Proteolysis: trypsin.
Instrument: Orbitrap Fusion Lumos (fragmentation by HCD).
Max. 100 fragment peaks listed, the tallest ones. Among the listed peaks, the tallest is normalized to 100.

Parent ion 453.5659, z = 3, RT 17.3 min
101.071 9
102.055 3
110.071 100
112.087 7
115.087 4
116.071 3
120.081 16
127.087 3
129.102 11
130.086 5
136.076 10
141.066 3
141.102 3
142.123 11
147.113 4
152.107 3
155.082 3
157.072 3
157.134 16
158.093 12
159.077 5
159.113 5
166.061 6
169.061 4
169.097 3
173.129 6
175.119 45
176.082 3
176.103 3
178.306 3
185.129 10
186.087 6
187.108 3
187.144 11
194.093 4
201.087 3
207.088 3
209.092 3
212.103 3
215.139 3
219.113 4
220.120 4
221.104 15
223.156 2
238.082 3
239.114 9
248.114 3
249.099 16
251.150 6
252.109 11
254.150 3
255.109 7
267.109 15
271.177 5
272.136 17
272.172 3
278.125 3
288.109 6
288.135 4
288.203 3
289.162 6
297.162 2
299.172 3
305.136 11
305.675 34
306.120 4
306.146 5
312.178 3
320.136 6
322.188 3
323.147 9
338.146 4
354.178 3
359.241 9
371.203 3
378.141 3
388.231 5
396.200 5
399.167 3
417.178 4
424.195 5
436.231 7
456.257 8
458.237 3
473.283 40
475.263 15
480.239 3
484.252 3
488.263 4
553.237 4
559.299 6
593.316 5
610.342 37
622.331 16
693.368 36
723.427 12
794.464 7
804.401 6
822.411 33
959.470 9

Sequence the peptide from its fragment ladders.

A neutral mass of 1357.676 Da follows from the precursor at m/z 453.5659 with charge 3+.

In the y series, reading runs from the C-terminus and begins at water plus a proton (19.018):
y1 175.119: +156.101 = R
y2 289.162: +114.043 = N
y3 388.231: +99.069 = V
y4 475.263: +87.032 = S
y5 622.331: +147.068 = F
y6 693.368: +71.037 = A
y7 822.411: +129.043 = E
y8 959.470: +137.059 = H
End of the y ladder to MH+: 399.21 = unidentified residues

That gives {399.21}HEAFSVNR; these steps do not settle the rest.

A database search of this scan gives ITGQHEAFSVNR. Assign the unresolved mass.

- ITGQ: calculated 399.212, observed 399.21
The whole peptide comes to 1357.674 Da, against 1357.676 measured.

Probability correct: 99%
Labelled peaks:
imm Q 101.07
imm E 102.06
imm H 110.07
imm R-NH3 112.09
imm F 120.08
y(1)-NH3 158.09
y(1) 175.12
a(2) 187.14
b(2) 215.14
b(3)-H2O 254.15
y(2)-NH3 272.14
internal AFS-H2O 288.14
y(2) 289.16
internal AFS 306.15
internal HEA-H2O 320.14
internal GQH 323.15
internal HEA 338.15
y(3)-NH3 371.20
y(3) 388.23
internal TGQH 424.20
y(4)-NH3 458.24
y(4) 475.26
y(8)(2+) 480.24
y(5) 622.33
y(6) 693.37
y(7)-H2O 804.40
y(7) 822.41
y(8) 959.47